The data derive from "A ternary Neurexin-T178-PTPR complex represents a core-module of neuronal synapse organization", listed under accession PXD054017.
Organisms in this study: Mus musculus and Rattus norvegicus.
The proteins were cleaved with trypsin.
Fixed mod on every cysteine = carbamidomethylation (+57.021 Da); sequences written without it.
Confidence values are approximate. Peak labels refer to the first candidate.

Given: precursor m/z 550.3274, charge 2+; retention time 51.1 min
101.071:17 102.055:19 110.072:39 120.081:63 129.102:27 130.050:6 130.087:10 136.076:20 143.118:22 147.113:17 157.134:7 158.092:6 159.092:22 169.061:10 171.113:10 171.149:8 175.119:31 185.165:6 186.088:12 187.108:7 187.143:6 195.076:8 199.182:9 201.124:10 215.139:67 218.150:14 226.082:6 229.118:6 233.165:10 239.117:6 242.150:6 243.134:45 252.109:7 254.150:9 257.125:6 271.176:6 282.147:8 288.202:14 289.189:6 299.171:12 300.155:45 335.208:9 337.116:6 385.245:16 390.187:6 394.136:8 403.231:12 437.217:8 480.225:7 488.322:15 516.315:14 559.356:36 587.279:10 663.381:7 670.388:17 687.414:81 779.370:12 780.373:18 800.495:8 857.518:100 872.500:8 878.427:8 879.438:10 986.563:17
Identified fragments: y1 (175.119); y2 (288.202); y4 (488.322); y5 (559.356); y6 (687.414); y7 (800.495); y8 (857.518); y9 (986.563); b2 (243.134); b3 (300.155); y1-NH3 (158.092); y2-NH3 (271.176); y6-NH3 (670.388); y6-H2O^2 (335.208); b3-H2O (282.147); a2 (215.139); int(GI-CO) (143.118); int(GI) (171.113); int(SI) (201.124); int(IQ) (242.150); int(GIQ) (299.171); int(ASIL) (385.245); Imm-Q (101.071); Imm-E (102.055)
Peptide matches:
1. LEGIQASILR | 0.99
Modifications: none
Calculated mass: 1098.6397 Da
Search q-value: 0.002
Residues the ladder does not order: S7-I8